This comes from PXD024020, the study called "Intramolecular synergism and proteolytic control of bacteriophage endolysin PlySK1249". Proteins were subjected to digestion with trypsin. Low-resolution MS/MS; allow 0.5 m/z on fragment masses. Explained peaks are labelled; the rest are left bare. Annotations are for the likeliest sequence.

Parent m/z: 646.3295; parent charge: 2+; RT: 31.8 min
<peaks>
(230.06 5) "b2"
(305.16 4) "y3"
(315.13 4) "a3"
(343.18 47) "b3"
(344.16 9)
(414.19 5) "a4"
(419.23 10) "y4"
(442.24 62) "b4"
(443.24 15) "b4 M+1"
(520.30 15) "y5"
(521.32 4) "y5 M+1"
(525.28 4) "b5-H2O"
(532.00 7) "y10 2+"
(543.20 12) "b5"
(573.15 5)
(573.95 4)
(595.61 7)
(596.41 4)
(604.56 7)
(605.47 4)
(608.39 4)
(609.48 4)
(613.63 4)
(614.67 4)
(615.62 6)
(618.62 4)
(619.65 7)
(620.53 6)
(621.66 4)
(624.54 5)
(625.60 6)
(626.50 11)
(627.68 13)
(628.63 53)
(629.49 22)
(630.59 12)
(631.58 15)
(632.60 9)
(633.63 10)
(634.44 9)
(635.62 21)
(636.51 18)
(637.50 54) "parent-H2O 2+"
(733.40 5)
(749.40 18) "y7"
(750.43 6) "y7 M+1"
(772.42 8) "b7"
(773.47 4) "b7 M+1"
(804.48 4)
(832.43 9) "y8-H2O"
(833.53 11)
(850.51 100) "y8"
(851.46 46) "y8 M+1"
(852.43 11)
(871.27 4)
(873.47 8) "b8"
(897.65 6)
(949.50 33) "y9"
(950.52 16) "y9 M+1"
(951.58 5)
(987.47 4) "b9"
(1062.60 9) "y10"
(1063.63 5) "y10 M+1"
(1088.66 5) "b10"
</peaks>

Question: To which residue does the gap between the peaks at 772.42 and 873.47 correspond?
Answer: The observed gap, 101.05, agrees with the residue mass of threonine (T), 101.05.

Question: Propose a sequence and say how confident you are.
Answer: NDLVTTQTNTGK
How sure: 99%
Other contenders: none

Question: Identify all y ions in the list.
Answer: y3, y4, y5, y7, y8, y9 and y10.

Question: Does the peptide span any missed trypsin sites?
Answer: There are none.

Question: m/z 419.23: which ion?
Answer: The ion at m/z 419.23 is y4, corresponding to the last 4 residues (NTGK), charge 1+.